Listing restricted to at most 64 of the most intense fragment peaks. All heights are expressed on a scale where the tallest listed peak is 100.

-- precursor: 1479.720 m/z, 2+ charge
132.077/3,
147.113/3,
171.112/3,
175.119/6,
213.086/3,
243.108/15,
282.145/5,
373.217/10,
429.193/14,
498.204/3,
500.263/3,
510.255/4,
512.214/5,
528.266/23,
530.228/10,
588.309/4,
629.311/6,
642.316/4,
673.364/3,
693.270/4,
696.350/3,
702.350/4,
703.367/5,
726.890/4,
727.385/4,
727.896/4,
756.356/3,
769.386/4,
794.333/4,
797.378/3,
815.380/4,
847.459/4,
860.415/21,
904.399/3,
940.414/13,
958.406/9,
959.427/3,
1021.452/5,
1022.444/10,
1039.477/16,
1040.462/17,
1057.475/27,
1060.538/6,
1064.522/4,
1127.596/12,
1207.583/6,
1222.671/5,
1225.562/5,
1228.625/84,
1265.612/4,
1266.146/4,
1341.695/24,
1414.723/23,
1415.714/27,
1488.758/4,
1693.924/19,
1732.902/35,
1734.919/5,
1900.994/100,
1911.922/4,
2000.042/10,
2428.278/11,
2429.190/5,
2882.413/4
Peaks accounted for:
y1: 175.119
b2: 243.108
y3: 373.217
int ETPT: 429.193
b5-H2O: 512.214
int PTTEV: 528.266
b5: 530.228
y5: 588.309
int PAPFFL: 673.364
y6: 702.350
y7-NH3: 756.356
y8: 860.415
b9-H2O: 940.414
b9: 958.406
b10-H2O: 1039.477
b10-NH3: 1040.462
b10: 1057.475
y10: 1060.538
b12: 1225.562
y12: 1228.625
y13: 1341.695
y14: 1488.758
y16: 1732.902
y18: 1900.994
y19: 2000.042
y23: 2428.278
Likeliest peptide: NQGETPTTEVPAPFFLPASLSANNTPTR isolated at M+1
Confidence: strong, 90%
Runners-up: -
PTMs: none
Backbone bonds with an ion: 14 of 27
Protein: Cell division cycle protein 23 homolog (CDC23, Q9UJX2)
Location: 558-585
Observed mass: 2957.425 Da (M+1 peak)
Order taken from the database: N1-Q2, G3-T5, P6-E9, P11-A12, P13-F14, P17-A18, S19-L20, S21-A22, N24-T25, P26-T27

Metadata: The sample comes from Homo sapiens. Sample details: run type: fraction series; strain: HEK293; material: cells; dose: 250 µg peptide; fraction: 03. The digesting enzyme was trypsin. Precursors were fragmented using HCD.